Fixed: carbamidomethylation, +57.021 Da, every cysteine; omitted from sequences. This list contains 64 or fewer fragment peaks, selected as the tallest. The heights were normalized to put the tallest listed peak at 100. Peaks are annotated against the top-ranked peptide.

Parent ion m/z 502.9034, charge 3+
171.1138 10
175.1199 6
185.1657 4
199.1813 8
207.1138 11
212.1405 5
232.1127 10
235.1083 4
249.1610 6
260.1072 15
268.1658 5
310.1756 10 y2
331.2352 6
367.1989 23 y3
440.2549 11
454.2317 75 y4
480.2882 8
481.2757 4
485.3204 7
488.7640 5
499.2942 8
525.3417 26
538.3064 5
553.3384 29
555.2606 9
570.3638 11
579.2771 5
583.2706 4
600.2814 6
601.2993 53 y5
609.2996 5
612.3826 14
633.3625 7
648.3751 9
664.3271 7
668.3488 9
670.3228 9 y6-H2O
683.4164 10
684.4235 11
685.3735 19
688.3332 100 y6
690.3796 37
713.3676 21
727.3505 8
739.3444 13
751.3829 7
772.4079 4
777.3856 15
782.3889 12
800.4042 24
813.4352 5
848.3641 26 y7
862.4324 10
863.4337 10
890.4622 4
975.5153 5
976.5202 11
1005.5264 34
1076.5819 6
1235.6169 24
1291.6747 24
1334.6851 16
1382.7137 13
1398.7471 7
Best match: (+42.01)-M(+15.99)KVELCSFSGYK, probability 98%
PTMs: acetylation on the N-terminus and oxidation on M1 | Chemical formula: C66H103N15O21S2 | Theoretical neutral mass: 1505.6894 Da | Error: -0.7 ppm | Intensity explained: 32% | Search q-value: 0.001 | Taxon: Homo sapiens | Observed mass: 1505.688 Da | Order not shown by the fragments: M1-L5, Y11-K12

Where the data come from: Biological source: Homo sapiens. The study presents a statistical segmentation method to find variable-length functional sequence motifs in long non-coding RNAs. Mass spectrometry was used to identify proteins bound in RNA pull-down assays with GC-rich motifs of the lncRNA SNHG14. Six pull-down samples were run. Protein cleavage by trypsin. The instrument in this experiment was Orbitrap Exploris 480. These are deconvoluted peaks, so an ion of higher charge, the precursor included, can appear at its 1+ m/z.